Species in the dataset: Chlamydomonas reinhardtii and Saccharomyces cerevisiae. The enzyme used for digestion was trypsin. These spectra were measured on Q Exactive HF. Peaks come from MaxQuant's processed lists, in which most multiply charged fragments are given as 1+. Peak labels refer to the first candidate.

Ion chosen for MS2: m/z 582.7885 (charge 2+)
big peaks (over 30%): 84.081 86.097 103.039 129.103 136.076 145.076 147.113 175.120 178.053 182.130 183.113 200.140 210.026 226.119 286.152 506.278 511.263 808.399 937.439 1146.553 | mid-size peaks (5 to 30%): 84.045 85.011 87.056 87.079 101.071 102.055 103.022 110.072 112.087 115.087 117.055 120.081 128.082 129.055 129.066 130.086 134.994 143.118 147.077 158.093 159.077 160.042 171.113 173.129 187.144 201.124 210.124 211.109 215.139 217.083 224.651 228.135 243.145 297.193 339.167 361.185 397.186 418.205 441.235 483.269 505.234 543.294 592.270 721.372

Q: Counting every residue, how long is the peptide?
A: Length: 10 residues.

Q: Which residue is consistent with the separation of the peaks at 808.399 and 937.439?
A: gap=129.040; residue=glutamate (E); residue mass=129.043

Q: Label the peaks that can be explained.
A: E-H2O immonium (84.045); L/I immonium (86.097); a1 (101.071); E immonium (102.055); R-NH3 immonium (112.087); y1-NH3 (158.093); y1 (175.120); a2 (200.140); b2-H2O (210.124); b2-NH3 (211.109); b2 (228.135); b3-H2O (339.167); y6++ (361.185); y4 (506.278); y6 (721.372); y7 (808.399); y8 (937.439)

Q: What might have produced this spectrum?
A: QVESSQSMIR
Confidence in the match: high

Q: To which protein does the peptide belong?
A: RQC trigger complex helicase SLH1 (SLH1, P53327, Saccharomyces cerevisiae), residues 450 to 459.

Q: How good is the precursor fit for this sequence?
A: Error in ppm: +1.7 (calculated m/z 582.7875).

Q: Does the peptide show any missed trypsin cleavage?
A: No site was missed.

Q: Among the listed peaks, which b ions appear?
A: b2.